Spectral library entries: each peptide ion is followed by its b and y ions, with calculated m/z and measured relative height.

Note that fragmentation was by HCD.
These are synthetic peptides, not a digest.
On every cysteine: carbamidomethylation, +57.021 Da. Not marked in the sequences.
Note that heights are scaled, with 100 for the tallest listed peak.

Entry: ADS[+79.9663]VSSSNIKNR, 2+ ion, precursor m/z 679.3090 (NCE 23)
<peaks>
(175.12,8.0) = y(1)
(289.16,15.0) = y(2)
(354.07,9.0) = b(3)
(417.26,21.0) = y(3)
(453.14,2.0) = b(4)
(453.24,8.0) = y(8)²⁺
(502.78,31.0) = y(9)²⁺
(530.34,7.0) = y(4)
(540.17,7.0) = b(5)
(586.28,100.0) = y(10)²⁺
(643.79,7.0) = y(11)²⁺
(644.38,9.0) = y(5)
(731.42,13.0) = y(6)
(818.45,24.0) = y(7)
(905.48,51.0) = y(8)
(941.36,5.0) = b(9)
(1004.55,6.0) = y(9)
(1069.46,3.0) = b(10)
(1183.50,3.0) = b(11)
</peaks>

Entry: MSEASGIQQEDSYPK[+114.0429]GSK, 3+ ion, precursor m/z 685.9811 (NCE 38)
<peaks>
(147.11,4.0) = y(1)
(219.08,9.0) = b(2)
(234.14,3.0) = y(2)
(291.17,13.0) = y(3)
(315.68,3.0) = y(5)²⁺
(348.12,6.0) = b(3)
(397.21,8.0) = y(6)²⁺
(419.16,3.0) = b(4)
(533.30,11.0) = y(4)
(563.21,6.0) = b(6)
(630.36,100.0) = y(5)
(676.30,3.0) = b(7)
(793.42,10.0) = y(6)
(880.45,14.0) = y(7)
(995.48,12.0) = y(8)
(1124.52,10.0) = y(9)
(1252.58,3.0) = y(10)
(1380.64,2.0) = y(11)
</peaks>

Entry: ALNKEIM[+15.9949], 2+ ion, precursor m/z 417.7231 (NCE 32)
<peaks>
(166.05,91.0) = y(1)
(185.13,34.0) = b(2)
(279.14,42.0) = y(2)
(299.17,5.0) = b(3)
(382.20,3.0) = y(6)²⁺
(408.18,6.0) = y(3)
(427.27,6.0) = b(4)
(536.27,31.0) = y(4)
(556.31,20.0) = b(5)
(650.32,100.0) = y(5)
(669.39,6.0) = b(6)
(763.40,8.0) = y(6)
</peaks>